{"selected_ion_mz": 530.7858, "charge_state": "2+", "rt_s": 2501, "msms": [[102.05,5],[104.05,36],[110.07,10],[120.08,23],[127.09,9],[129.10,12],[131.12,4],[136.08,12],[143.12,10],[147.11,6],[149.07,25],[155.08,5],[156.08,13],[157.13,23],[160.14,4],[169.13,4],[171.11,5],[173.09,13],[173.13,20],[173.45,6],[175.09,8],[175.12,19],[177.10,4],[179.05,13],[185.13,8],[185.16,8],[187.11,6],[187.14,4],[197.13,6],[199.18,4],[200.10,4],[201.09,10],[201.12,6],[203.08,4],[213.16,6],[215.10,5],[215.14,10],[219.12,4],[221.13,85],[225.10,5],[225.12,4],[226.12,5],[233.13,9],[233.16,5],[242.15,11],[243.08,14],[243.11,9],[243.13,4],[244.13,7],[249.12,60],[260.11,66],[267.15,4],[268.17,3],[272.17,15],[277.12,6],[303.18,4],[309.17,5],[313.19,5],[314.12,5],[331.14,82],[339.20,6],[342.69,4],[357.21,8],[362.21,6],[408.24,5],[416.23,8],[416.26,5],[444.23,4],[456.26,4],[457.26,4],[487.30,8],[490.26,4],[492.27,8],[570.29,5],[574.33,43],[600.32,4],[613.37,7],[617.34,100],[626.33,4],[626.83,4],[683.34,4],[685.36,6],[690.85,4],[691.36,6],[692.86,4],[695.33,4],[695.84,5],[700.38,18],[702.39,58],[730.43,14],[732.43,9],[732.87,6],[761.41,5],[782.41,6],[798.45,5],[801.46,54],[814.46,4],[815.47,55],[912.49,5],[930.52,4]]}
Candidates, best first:
1. MQAIPMTLR: highly likely
PTMs: none; Chemical formula: C45H81N13O12S2; Calculated monoisotopic mass: 1059.5569 Da; Explained intensity: 33%; Bonds covered: 4 of 8; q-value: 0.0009; Organism: Escherichia coli; Observed mass: 1059.557 Da; Stretches of unproven order: M1-Q2, P5-L8
Matched peaks:
mz,ion
104.05,M immonium
175.12,y1
243.08,b2-NH3
260.11,b2
309.17,y5++
313.19,internal QAI
314.12,b3-NH3
331.14,b3
416.23,a4
444.23,b4
456.26,y8-H2O++
600.32,y5-NH3
617.34,y5
730.43,y6
801.46,y7
912.49,y8-NH3

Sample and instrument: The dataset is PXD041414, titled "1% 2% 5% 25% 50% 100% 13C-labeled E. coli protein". The sample analysed here came from Escherichia coli. The protease here was trypsin. Tandem mass spectra were obtained on Orbitrap Fusion by means of HCD fragmentation.